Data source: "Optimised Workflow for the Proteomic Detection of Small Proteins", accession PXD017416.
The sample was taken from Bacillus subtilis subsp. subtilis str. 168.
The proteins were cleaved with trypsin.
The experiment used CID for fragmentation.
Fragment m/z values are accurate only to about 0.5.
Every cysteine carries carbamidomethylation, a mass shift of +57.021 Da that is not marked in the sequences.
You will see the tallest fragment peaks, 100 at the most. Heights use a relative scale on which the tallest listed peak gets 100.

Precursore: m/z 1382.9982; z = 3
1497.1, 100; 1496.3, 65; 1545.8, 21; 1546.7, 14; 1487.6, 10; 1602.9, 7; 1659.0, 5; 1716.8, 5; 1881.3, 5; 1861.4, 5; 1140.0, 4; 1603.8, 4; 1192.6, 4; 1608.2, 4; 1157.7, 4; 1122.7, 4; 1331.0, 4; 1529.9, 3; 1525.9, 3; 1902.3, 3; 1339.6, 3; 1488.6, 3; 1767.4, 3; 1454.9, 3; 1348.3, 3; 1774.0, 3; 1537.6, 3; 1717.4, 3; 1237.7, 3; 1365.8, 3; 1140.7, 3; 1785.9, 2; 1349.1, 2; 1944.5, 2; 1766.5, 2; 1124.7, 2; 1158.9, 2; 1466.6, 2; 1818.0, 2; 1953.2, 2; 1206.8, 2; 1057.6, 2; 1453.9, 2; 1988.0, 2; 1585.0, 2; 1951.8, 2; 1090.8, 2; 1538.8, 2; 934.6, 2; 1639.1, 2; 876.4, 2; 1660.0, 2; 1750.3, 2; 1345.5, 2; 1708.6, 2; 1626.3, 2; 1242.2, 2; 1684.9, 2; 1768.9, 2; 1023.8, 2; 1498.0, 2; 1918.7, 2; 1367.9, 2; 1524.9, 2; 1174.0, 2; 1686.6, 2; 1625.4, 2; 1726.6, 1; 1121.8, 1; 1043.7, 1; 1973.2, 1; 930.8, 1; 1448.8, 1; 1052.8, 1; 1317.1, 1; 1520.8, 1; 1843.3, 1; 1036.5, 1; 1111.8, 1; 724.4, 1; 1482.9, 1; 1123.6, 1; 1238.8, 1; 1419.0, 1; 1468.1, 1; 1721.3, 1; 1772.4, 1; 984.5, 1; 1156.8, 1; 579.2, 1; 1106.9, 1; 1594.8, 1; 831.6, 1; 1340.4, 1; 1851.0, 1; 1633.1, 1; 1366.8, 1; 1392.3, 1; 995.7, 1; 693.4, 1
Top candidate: ANQNSSNDLLVPGAAQ(deam)AIDQMKLEIASEFGVNLGADTTSR [very low, 20%] / ANQNSSNDLLVPGAAQAIDQ(deam)MKLEIASEFGVNLGADTTSR [very low, 15%] / none of these [medium, 65%]
Same sequence; the site is what is uncertain.
Observed mass: 4145.973 Da
Matched peaks under the best match:
* 1496.3 = y29^2
* 1545.8 = y30^2
* 1487.6 = y29-H2O^2 or y29-NH3^2
* 1659.0 = y32^2
* 1237.7 = y12
* 1057.6 = b10
* 1238.8 = y12 iso1